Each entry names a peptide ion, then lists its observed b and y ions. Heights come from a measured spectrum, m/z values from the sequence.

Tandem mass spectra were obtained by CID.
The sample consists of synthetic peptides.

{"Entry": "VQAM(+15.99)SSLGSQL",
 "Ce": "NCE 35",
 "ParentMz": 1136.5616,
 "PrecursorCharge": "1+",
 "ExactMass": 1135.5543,
 "mass": [347.19, 404.21, 446.21, 517.30, 533.24, 604.33, 620.27, 691.36, 733.35, 790.38, 838.40, 877.41, 909.43, 1005.47, 1037.49],
 "i": [0.027, 0.013, 0.035, 0.067, 0.049, 0.084, 0.075, 0.194, 0.431, 0.201, 0.156, 0.283, 0.531, 1.000, 0.052],
 "assignment": ["y(3)", "y(4)", "b(4)", "y(5)", "b(5)", "y(6)", "b(6)", "y(7)", "b(7)", "b(8)", "y(8)", "b(9)", "y(9)", "b(10)", "y(10)"]}

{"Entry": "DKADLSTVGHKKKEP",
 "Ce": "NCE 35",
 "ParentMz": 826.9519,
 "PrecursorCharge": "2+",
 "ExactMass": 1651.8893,
 "mass": [244.13, 315.17, 373.21, 430.19, 444.23, 501.30, 543.28, 555.82, 576.80, 612.36, 629.40, 630.31, 640.85, 669.87, 704.90, 705.39, 766.46, 769.42, 769.44, 830.43, 887.45, 922.55, 1023.59, 1024.51, 1110.63, 1152.60, 1223.71, 1280.70, 1408.79, 1409.77],
 "i": [0.007, 0.022, 0.029, 0.070, 0.005, 0.042, 0.019, 0.011, 0.016, 0.016, 0.050, 0.011, 0.135, 0.006, 0.332, 0.332, 0.025, 1.000, 1.000, 0.006, 0.016, 0.042, 0.007, 0.049, 0.041, 0.075, 0.059, 0.104, 0.054, 0.054],
 "assignment": ["b(2)", "b(3)", "y(3)", "b(4)", "b(9)^2", "y(4)", "b(5)", "y(10)^2", "b(11)^2", "y(11)^2", "y(5)", "b(6)", "b(12)^2", "y(12)^2", "b(13)^2", "y(13)^2", "y(6)", "b(14)^2", "y(14)^2", "b(8)", "b(9)", "y(8)", "y(9)", "b(10)", "y(10)", "b(11)", "y(11)", "b(12)", "b(13)", "y(13)"]}

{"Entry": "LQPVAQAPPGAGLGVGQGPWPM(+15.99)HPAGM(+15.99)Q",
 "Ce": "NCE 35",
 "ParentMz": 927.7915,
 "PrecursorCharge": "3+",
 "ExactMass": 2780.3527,
 "mass": [339.20, 351.13, 402.16, 422.17, 438.27, 450.69, 509.31, 519.22, 592.25, 620.77, 637.37, 656.28, 708.40, 713.31, 791.35, 803.32, 805.46, 847.89, 876.40, 900.37, 902.51, 940.43, 959.53, 988.96, 1030.57, 1037.49, 1073.00, 1086.45, 1087.59, 1137.03, 1172.55, 1180.60, 1183.50, 1200.67, 1216.12, 1240.52, 1244.63, 1257.69, 1270.61, 1334.64, 1356.76, 1368.58, 1413.78, 1425.60, 1524.67, 1541.84, 1581.69, 1598.86, 1822.84, 1882.00],
 "i": [0.015, 0.032, 0.010, 0.008, 0.048, 0.149, 0.077, 0.042, 0.127, 0.094, 0.171, 0.043, 0.558, 0.139, 0.194, 0.067, 0.079, 0.201, 0.142, 0.959, 0.207, 0.003, 0.035, 0.038, 0.095, 1.000, 0.086, 0.017, 0.039, 0.017, 0.055, 0.027, 0.125, 0.095, 0.034, 0.076, 0.074, 0.022, 0.133, 0.013, 0.055, 0.009, 0.033, 0.085, 0.017, 0.063, 0.009, 0.030, 0.005, 0.036],
 "assignment": ["b(3)", "y(3)", "y(7)^2", "y(4)", "b(4)", "y(8)^2", "b(5)", "y(5)", "y(10)^2", "y(11)^2", "b(6)", "y(6)", "b(7)", "y(13)^2", "y(15)^2", "y(7)", "b(8)", "y(16)^2", "y(17)^2", "y(8)", "b(9)", "y(19)^2", "b(10)", "y(20)^2", "b(11)", "y(21)^2", "y(22)^2", "y(9)", "b(12)", "y(23)^2", "y(24)^2", "b(24)^2", "y(10)", "b(13)", "b(25)^2", "y(11)", "b(26)^2", "b(14)", "y(26)^2", "y(27)^2", "b(15)", "y(12)", "b(16)", "y(13)", "y(14)", "b(17)", "y(15)", "b(18)", "y(18)", "b(20)"]}

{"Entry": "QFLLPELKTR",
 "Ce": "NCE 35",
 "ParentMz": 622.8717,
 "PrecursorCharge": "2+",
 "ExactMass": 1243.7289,
 "mass": [175.12, 276.13, 276.17, 372.22, 389.22, 404.26, 428.77, 485.29, 485.31, 502.30, 517.35, 558.84, 599.36, 646.39, 728.40, 743.44, 841.48, 856.53, 969.58, 969.61, 1070.62, 1116.68],
 "i": [0.011, 0.095, 0.095, 0.287, 0.258, 0.033, 0.086, 0.218, 0.218, 0.116, 0.114, 0.084, 0.062, 0.033, 0.028, 1.000, 0.022, 0.191, 0.797, 0.797, 0.020, 0.005],
 "assignment": ["y(1)", "b(2)", "y(2)", "y(6)^2", "b(3)", "y(3)", "y(7)^2", "b(8)^2", "y(8)^2", "b(4)", "y(4)", "y(9)^2", "b(5)", "y(5)", "b(6)", "y(6)", "b(7)", "y(7)", "b(8)", "y(8)", "b(9)", "y(9)"]}

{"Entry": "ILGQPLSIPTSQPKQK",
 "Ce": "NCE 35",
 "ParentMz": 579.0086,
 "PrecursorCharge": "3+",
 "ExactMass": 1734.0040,
 "mass": [202.14, 227.18, 250.66, 275.17, 284.20, 358.21, 403.27, 412.26, 457.26, 500.32, 509.31, 513.80, 557.32, 613.86, 622.39, 628.38, 662.39, 709.42, 715.41, 726.41, 754.93, 794.96, 811.47, 816.46, 822.51, 913.51, 919.56, 1020.61, 1026.59, 1107.64, 1113.63, 1226.71, 1235.70, 1323.76],
 "i": [0.001, 0.068, 0.001, 0.003, 0.007, 0.001, 0.001, 0.066, 0.020, 0.007, 0.004, 0.007, 0.024, 0.004, 0.004, 0.002, 0.614, 0.004, 0.002, 0.028, 1.000, 0.005, 0.093, 0.008, 0.004, 0.023, 0.001, 0.001, 0.002, 0.001, 0.002, 0.001, 0.001, 0.001],
 "assignment": ["y(3)^2", "b(2)", "y(4)^2", "y(2)", "b(3)", "y(6)^2", "y(3)", "b(4)", "y(8)^2", "y(4)", "b(5)", "y(9)^2", "y(10)^2", "y(11)^2", "b(6)", "y(5)", "y(12)^2", "b(7)", "y(6)", "y(13)^2", "y(14)^2", "b(15)^2", "y(15)^2", "y(7)", "b(8)", "y(8)", "b(9)", "b(10)", "y(9)", "b(11)", "y(10)", "y(11)", "b(12)", "y(12)"]}

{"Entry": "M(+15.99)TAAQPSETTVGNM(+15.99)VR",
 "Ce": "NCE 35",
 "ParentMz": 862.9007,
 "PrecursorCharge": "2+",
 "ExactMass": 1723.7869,
 "mass": [249.09, 274.19, 320.13, 391.16, 421.22, 447.23, 519.22, 535.27, 555.27, 592.29, 603.79, 616.28, 667.82, 691.36, 703.31, 703.34, 738.86, 789.38, 792.40, 832.35, 893.45, 933.40, 1022.49, 1034.45, 1109.53, 1133.51, 1190.54, 1206.58, 1304.58, 1334.64, 1405.67, 1451.61, 1476.71, 1550.68, 1577.76],
 "i": [0.026, 0.008, 0.039, 0.059, 0.015, 0.001, 0.157, 0.018, 0.001, 0.225, 0.029, 0.007, 0.028, 0.060, 0.011, 0.011, 0.026, 0.004, 0.061, 0.051, 0.091, 0.021, 0.030, 0.017, 0.029, 0.075, 0.018, 1.000, 0.010, 0.105, 0.077, 0.004, 0.012, 0.015, 0.001],
 "assignment": ["b(2)", "y(2)", "b(3)", "b(4)", "y(3)", "y(8)^2", "b(5)", "y(4)", "y(10)^2", "y(5)", "y(11)^2", "b(6)", "y(12)^2", "y(6)", "b(7)", "y(13)^2", "y(14)^2", "y(15)^2", "y(7)", "b(8)", "y(8)", "b(9)", "y(9)", "b(10)", "y(10)", "b(11)", "b(12)", "y(11)", "b(13)", "y(12)", "y(13)", "b(14)", "y(14)", "b(15)", "y(15)"]}

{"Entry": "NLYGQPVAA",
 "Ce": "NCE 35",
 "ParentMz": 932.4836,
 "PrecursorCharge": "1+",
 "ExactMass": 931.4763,
 "mass": [357.21, 391.20, 448.22, 485.27, 542.29, 576.28, 673.33, 705.36, 772.40, 818.44, 843.44],
 "i": [0.569, 0.270, 0.053, 0.072, 0.346, 1.000, 0.049, 0.302, 0.810, 0.065, 0.983],
 "assignment": ["y(4)", "b(3)", "b(4)", "y(5)", "y(6)", "b(5)", "b(6)", "y(7)", "b(7)", "y(8)", "b(8)"]}

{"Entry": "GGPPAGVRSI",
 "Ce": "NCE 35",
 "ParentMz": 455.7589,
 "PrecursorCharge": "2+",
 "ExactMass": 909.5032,
 "mass": [132.10, 212.10, 219.13, 266.17, 309.16, 346.70, 350.21, 375.24, 380.19, 390.21, 398.74, 427.25, 437.21, 474.30, 531.32, 536.28, 602.36, 692.38, 699.41, 779.42, 796.47, 853.49],
 "i": [0.002, 0.041, 0.018, 0.003, 0.026, 0.004, 0.001, 0.079, 0.099, 0.023, 1.000, 0.013, 0.038, 0.026, 0.115, 0.059, 0.041, 0.024, 0.157, 0.017, 0.009, 0.001],
 "assignment": ["y(1)", "b(3)", "y(2)", "y(5)^2", "b(4)", "b(8)^2", "y(7)^2", "y(3)", "b(5)", "b(9)^2", "y(8)^2", "y(9)^2", "b(6)", "y(4)", "y(5)", "b(7)", "y(6)", "b(8)", "y(7)", "b(9)", "y(8)", "y(9)"]}

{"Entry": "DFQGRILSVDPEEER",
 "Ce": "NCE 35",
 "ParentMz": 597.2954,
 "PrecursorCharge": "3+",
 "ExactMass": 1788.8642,
 "mass": [175.12, 217.11, 263.10, 281.63, 304.16, 330.15, 359.19, 387.67, 391.16, 415.73, 433.20, 437.20, 448.18, 459.25, 480.72, 508.78, 537.26, 562.25, 566.29, 604.28, 659.30, 671.85, 700.36, 717.37, 743.86, 764.39, 774.33, 830.45, 837.93, 873.39, 917.48, 960.43, 1016.55, 1073.51, 1131.58, 1228.63],
 "i": [0.014, 0.012, 0.072, 0.002, 0.027, 0.497, 0.030, 0.196, 0.070, 0.299, 0.034, 0.076, 0.007, 0.162, 0.120, 0.360, 0.066, 0.092, 0.968, 0.032, 1.000, 0.027, 0.437, 0.137, 0.017, 0.527, 0.701, 0.294, 0.012, 0.091, 0.112, 0.324, 0.079, 0.010, 0.152, 0.001],
 "assignment": ["y(1)", "y(3)^2", "b(2)", "y(4)^2", "y(2)", "y(5)^2", "b(6)^2", "y(6)^2", "b(3)", "b(7)^2", "y(3)", "y(7)^2", "b(4)", "b(8)^2", "y(8)^2", "b(9)^2", "y(9)^2", "y(4)", "b(10)^2", "b(5)", "y(5)", "y(11)^2", "y(12)^2", "b(6)", "b(13)^2", "y(13)^2", "y(6)", "b(7)", "y(14)^2", "y(7)", "b(8)", "y(8)", "b(9)", "y(9)", "b(10)", "b(11)"]}